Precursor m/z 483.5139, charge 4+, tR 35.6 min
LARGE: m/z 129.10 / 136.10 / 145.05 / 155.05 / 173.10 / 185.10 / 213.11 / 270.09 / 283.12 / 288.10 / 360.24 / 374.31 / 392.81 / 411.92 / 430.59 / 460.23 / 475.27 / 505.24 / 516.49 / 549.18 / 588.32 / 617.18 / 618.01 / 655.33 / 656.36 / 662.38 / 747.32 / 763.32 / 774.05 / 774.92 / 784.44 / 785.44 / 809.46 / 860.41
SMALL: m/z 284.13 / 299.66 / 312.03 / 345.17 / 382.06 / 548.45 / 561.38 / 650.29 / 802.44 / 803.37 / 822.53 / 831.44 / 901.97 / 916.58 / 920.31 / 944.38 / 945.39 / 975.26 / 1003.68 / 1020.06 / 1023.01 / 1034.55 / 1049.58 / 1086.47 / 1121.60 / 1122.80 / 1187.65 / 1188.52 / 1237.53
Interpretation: ATDPPSLQSHIPVLDKGR
Confidence: 99%
Other possibilities: none
Modified residues: none; Calculated monoisotopic mass: 1930.0272 Da; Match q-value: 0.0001; Protein: Dystonin (Dst, Q91ZU6); Residues: 6923-6940; Residues the ladder does not order: A1-T2, P5-Q8, S9-I11, P12-V13, K16-R18
What each peak is:
ion	m/z
a2	145.05
b2-H2O	155.05
b2	173.10
b3-H2O	270.09
b3	288.10
y3	360.24
y7(2+)	392.81
y4	475.27
y14(3+)	516.49
y10(2+)	561.38
y5	588.32
y14(2+)	774.05
y7	784.44
y7+i	785.44
y15(2+)	822.53
y10	1121.60

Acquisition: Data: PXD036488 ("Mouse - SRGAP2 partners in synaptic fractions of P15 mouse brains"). Organism of origin: Mus musculus. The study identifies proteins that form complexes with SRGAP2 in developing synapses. Recorded for this sample: strain: Swiss; material: brain synaptic membrane fraction; time: postnatal day 15; extract: co-immunoprecipitation, on-bead tryptic digest. The proteins had been digested by trypsin. Fragmentation was carried out by HCD, with Orbitrap Fusion as the instrument. Fragment m/z values are accurate only to about 0.5.